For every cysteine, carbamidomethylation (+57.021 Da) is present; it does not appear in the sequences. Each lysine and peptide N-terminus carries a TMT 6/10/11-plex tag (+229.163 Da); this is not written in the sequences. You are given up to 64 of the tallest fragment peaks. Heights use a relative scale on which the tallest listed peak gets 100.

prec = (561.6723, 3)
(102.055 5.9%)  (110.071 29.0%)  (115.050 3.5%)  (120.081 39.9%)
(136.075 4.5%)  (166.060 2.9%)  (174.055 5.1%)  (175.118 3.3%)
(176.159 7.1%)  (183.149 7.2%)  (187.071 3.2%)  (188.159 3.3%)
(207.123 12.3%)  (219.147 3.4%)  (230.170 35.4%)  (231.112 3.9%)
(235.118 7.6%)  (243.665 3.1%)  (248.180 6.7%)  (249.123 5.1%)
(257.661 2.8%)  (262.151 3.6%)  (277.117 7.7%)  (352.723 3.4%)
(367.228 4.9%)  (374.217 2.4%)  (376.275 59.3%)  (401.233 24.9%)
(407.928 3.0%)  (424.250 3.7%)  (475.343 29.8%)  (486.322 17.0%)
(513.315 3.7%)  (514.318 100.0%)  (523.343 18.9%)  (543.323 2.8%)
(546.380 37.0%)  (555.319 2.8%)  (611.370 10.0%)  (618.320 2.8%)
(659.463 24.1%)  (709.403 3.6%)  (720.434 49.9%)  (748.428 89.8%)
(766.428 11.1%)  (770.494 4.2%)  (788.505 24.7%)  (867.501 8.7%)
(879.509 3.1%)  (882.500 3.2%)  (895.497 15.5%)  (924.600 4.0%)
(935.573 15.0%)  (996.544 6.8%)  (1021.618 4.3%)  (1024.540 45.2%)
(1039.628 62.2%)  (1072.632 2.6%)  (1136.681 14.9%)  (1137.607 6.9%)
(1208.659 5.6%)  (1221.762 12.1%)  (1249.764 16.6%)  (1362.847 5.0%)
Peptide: GNLPHFELAVK, probability 99%
Modifications: only the fixed ones | Calculated monoisotopic mass: 1681.9921 Da | Precursor error: +1.8 ppm | Intensity explained: 73% | Bonds covered: 9 of 10 | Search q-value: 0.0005 | Organism: Nematostella vectensis | Stretches of unproven order: G1-N2
What each peak is: [(376.275, "y1"), (475.343, "y2"), (546.380, "y3"), (659.463, "y4"), (788.505, "y5"), (935.573, "y6"), (1072.632, "y7"), (401.233, "b2"), (514.318, "b3"), (611.370, "b4"), (748.428, "b5"), (895.497, "b6"), (1024.540, "b7"), (1208.659, "b9"), (770.494, "y5-H2O"), (486.322, "a3"), (720.434, "a5"), (867.501, "a6"), (996.544, "a7"), (207.123, "internal-PH-CO"), (235.118, "internal-PH"), (249.123, "internal-FE-CO"), (277.117, "internal-FE"), (102.055, "immonium E"), (110.071, "immonium H"), (120.081, "immonium F"), (230.170, "intact tag")]

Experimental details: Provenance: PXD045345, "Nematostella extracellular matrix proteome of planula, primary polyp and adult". The specimen is from Nematostella vectensis. Sample details: material: decellularized mesoglea (extracellular matrix). Proteolysis was carried out with trypsin. The data come from Q Exactive.